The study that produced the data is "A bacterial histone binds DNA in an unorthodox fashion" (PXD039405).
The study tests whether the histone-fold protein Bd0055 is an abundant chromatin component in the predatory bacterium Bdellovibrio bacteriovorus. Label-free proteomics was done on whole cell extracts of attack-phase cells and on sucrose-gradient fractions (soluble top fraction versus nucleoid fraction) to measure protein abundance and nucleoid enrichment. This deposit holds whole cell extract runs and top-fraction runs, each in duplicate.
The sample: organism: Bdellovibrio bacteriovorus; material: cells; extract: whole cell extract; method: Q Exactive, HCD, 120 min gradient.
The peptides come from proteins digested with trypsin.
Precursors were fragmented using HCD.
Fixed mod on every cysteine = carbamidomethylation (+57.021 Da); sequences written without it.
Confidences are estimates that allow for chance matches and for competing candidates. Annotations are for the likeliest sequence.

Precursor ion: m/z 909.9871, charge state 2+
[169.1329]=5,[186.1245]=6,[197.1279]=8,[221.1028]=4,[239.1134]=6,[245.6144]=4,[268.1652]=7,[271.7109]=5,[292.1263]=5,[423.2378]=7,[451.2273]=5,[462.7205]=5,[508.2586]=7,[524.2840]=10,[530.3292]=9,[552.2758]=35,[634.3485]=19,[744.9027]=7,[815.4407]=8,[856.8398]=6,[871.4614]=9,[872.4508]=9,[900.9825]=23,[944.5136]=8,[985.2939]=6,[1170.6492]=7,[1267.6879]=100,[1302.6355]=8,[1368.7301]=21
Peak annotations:
m/z 1267.6879: y11
m/z 552.2758: b5
m/z 900.9825: precursor-H2O++
m/z 1368.7301: y12
m/z 634.3485: y11++
m/z 524.2840: a5
m/z 530.3292: y4
m/z 1170.6492: y10
m/z 423.2378: a4
m/z 239.1134: HT internal
m/z 451.2273: b4
m/z 221.1028: HT-H2O internal
Putative peptide: ALEHTPPELVSDIIER, very likely
Molecular formula: C80H131N21O27
Theoretical neutral mass: 1817.9523 Da
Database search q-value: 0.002
Source protein: Cell shape-determining protein MreB (mreB, A0A161PPD9)
Location: 275-290
Species: Bdellovibrio bacteriovorus
Observed mass: 1817.960 Da
Residues whose order the peaks leave open: A1-H4, P7-D12, I13-R16